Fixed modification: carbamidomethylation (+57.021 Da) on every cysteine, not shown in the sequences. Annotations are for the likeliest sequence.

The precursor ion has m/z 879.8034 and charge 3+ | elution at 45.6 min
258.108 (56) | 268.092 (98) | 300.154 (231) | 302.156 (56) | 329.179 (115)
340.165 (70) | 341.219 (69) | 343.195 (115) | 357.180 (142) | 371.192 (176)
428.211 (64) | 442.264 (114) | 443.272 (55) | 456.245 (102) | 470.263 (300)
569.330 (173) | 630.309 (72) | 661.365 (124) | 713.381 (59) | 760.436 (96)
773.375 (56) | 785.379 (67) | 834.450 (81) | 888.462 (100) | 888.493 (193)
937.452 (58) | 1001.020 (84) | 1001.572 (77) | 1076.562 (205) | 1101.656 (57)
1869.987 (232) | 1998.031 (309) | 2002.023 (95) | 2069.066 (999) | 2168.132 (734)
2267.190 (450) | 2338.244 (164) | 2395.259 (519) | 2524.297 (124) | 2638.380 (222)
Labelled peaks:
y6: 661.37
y7: 760.44
y9: 888.49
y10: 1001.57
y14++: 713.38
y16++: 834.45
y18: 1869.99
y19: 1998.03
y20: 2069.07
y21: 2168.13
y22: 2267.19
y23: 2338.24
y24: 2395.26
y25: 2524.30
b3: 300.15
b4: 371.19
b5: 470.26
b6: 569.33
a5: 442.26
internal EGA: 258.11
internal AVVA: 341.22
internal EGAV: 357.18
Putative peptide: IEGAVVAQAMEIHGMVIGAVTAQSVR
Confidence in the match: confident
Competing matches: none
Mods: none
Theoretical neutral mass: 2636.3778 Da
Error: +4.0 ppm
Bond coverage: 14 of 25
Protein: Bactofilin B BacB (bacB, A0A0H3CDZ6)
Precursor neutral mass: 2636.388 Da

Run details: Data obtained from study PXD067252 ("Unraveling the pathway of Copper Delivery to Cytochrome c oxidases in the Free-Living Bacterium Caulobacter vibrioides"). Material from Caulobacter vibrioides NA1000 was analysed. The sample: strain: NA1000; material: whole cells. Digestion protease: trypsin. Spectra from timsTOF Pro.